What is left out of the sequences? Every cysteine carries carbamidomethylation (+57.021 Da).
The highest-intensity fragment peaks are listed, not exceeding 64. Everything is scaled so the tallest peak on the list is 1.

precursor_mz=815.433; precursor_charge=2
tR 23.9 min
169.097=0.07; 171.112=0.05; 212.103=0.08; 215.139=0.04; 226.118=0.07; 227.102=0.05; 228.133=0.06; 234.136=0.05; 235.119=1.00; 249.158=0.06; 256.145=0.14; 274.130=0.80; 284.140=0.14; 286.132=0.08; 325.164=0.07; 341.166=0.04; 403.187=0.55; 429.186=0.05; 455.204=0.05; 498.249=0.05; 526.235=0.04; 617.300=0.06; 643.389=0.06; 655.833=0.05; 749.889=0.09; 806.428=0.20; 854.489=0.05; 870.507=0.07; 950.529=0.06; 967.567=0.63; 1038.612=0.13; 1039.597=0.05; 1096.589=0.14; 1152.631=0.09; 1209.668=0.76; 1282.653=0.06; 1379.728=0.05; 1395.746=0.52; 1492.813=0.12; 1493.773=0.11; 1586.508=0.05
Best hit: HPWGNAPGAVANRVAL
Confidence: confident
PTMs: none | Chemical formula: C73H112N24O19 | Calculated mass: 1628.8536 Da | Share of listed intensity explained: 72% | Backbone bonds with an ion: 9 of 15 | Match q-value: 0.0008 | Precursor neutral mass: 1628.851 Da | Residues whose order the peaks leave open: G8-V10, A11-A15
Labelled peaks:
169.097=0.07 [int. AP]; 171.112=0.05 [int. AV]; 212.103=0.08 [?]; 215.139=0.04 [?]; 226.118=0.07 [int. APG]; 227.102=0.05 [?]; 228.133=0.06 [int. GAV]; 234.136=0.05 [?]; 235.119=1.00 [b2]; 249.158=0.06 [?]; 256.145=0.14 [int. PW-CO]; 274.130=0.80 [?]; 284.140=0.14 [int. PW]; 286.132=0.08 [?]; 325.164=0.07 [?]; 341.166=0.04 [?]; 403.187=0.55 [b3-H2O]; 429.186=0.05 [int. WGNA]; 455.204=0.05 [int. PWGN]; 498.249=0.05 [?]; 526.235=0.04 [?]; 617.300=0.06 [?]; 643.389=0.06 [y6]; 655.833=0.05 [b13-H2O^2]; 749.889=0.09 [b15^2]; 806.428=0.20 [precursor-H2O^2]; 854.489=0.05 [?]; 870.507=0.07 [y9]; 950.529=0.06 [y10-NH3]; 967.567=0.63 [y10]; 1038.612=0.13 [y11]; 1039.597=0.05 [?]; 1096.589=0.14 [?]; 1152.631=0.09 [y12]; 1209.668=0.76 [y13]; 1282.653=0.06 [?]; 1379.728=0.05 [?]; 1395.746=0.52 [y14]; 1492.813=0.12 [y15]; 1493.773=0.11 [?]; 1586.508=0.05 [?]

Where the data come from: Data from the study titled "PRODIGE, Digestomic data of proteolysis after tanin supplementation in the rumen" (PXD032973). The biological material was derived from Medicago x varia. Peptides from in vitro digestion extracted as in published meat-digestion protocol; identification by high-resolution LC-MS/MS (LTQ Orbitrap Velos, Q Exactive HF), label-free quantitation of peptidomic and proteomic data. The workflow contained no protease digestion step.